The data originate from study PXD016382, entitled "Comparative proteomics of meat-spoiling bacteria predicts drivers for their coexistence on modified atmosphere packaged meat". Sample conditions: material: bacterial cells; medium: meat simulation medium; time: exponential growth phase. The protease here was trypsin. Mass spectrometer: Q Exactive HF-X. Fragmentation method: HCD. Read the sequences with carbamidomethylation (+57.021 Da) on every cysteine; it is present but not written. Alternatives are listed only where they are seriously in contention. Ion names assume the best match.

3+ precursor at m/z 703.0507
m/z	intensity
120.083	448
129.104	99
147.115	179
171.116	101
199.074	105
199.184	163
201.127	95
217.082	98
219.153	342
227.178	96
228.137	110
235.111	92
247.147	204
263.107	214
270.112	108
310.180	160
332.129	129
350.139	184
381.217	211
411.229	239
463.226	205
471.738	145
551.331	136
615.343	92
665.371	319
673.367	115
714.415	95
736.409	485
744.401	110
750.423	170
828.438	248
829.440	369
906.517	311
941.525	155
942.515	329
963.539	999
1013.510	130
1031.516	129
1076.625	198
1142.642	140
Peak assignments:
* 120.083 = immonium F
* 129.104 = y1-H2O
* 147.115 = y1
* 171.116 = IG internal
* 219.153 = a2
* 228.137 = IGG internal
* 235.111 = AY internal
* 247.147 = b2
* 263.107 = FD internal
* 310.180 = y2
* 381.217 = y3
* 411.229 = PLAE internal
* 463.226 = b4
* 551.331 = y5
* 665.371 = y6
* 673.367 = b6
* 736.409 = y7
* 744.401 = b7
* 906.517 = y9
* 963.539 = y10
* 1013.510 = b10-H2O
* 1031.516 = b10
* 1076.625 = y11
Top hit: VFDTPLAESAIGGLANGLAYK (0.99)
Modifications: none | Calculated mass: 2106.0997 Da | Intensity explained: 67% | Bond coverage: 13 of 20 | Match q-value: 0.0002 | From protein: Alpha-ketoacid dehydrogenase subunit beta (pdhB, A0A1D2LSI4) | Position in protein: 53-73